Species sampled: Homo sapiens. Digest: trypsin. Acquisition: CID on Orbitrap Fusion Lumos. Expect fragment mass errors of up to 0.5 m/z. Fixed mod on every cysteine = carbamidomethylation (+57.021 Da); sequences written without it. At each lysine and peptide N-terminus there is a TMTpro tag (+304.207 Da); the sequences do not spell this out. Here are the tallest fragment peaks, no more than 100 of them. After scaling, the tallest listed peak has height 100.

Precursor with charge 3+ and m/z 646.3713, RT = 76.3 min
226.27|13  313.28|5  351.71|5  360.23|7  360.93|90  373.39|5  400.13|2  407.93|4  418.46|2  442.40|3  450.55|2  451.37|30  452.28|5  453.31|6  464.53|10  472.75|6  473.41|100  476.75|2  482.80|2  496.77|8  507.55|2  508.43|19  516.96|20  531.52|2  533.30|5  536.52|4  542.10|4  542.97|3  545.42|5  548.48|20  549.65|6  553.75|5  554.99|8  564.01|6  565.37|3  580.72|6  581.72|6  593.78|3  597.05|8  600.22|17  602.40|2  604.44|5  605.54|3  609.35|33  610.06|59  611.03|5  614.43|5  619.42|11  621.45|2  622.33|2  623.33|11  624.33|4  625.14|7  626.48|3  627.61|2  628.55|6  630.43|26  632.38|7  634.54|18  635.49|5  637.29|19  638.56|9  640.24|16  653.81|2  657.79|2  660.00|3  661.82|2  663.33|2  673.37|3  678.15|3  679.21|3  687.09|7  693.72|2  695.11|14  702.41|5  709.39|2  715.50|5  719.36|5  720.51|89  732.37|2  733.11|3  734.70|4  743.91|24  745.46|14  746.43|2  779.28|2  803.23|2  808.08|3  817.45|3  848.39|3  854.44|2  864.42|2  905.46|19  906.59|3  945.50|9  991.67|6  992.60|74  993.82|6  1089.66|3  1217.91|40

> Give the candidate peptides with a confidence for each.
TLLLCSPQPDGK
Reliability: secure, 99%
Alternative assignments: none found

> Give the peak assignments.
y1²⁺ = 226.27, y4²⁺ = 360.93, y1 = 451.37, y1 iso1 = 452.28, y6-H2O²⁺ = 464.53, y6²⁺ = 473.41, b6²⁺ = 496.77, y2 = 508.43, y7²⁺ = 516.96, y8²⁺ = 597.05, a3 = 604.44, b8²⁺ = 609.35, y3 = 623.33, y3 iso1 = 624.33, b3 = 632.38, y4 = 720.51, b11²⁺ = 743.91, b4 = 745.46, b4 iso1 = 746.43, y5 = 848.39, b5 = 905.46, b5 iso1 = 906.59, y6 = 945.50, b6 = 992.60, b7 = 1089.66, b8 = 1217.91

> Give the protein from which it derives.
tRNA-splicing endonuclease subunit Sen34 (TSEN34, Q9BSV6), residues 287 to 298.

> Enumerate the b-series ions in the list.
b3, b4, b5, b6, b7, b8 and b11.

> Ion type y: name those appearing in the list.
y1, y2, y3, y4, y5, y6, y7 and y8.

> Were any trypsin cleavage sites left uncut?
The peptide contains none.